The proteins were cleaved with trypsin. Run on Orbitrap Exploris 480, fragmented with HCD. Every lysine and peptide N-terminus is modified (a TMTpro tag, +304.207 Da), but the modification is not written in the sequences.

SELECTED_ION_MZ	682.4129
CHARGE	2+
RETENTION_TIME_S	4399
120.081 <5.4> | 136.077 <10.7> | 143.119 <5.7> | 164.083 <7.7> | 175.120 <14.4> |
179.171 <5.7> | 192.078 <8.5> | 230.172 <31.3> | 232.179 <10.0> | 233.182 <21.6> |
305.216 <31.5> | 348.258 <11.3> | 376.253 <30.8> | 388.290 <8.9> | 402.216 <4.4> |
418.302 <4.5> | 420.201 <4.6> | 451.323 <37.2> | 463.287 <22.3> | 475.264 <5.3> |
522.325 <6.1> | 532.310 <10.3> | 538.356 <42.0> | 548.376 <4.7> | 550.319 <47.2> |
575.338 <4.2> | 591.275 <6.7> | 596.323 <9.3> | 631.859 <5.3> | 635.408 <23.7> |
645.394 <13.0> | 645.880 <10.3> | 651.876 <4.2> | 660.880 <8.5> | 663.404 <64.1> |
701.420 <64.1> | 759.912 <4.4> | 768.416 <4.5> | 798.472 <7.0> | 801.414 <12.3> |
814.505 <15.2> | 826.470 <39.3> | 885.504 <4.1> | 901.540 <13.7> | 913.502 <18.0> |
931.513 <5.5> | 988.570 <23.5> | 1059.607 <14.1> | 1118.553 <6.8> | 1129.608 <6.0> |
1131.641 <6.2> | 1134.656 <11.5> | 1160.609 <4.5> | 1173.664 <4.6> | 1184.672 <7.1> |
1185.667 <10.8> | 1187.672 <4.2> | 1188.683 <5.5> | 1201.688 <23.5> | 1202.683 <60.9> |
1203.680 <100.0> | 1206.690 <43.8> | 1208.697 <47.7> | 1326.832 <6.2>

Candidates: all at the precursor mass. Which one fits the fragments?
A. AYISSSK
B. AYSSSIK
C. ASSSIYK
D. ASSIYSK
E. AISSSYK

D - ASSIYSK. How many b and y ions match? 6 for A, 4 for B, 8 for C, 12 for D and 6 for E.

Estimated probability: 99%
Explained peaks: Y immonium (136.077), cleaved tag (305.216), a1 (348.258), b1 (376.253), y1 (451.323), b2 (463.287), a3 (522.325), b3-H2O (532.310), y2 (538.356), b3 (550.319), a4 (635.408), b4-H2O (645.394), b4 (663.404), y3 (701.420), a5 (798.472), y4 (814.505), b5 (826.470), a6 (885.504), y5 (901.540), b6 (913.502), y6 (988.570)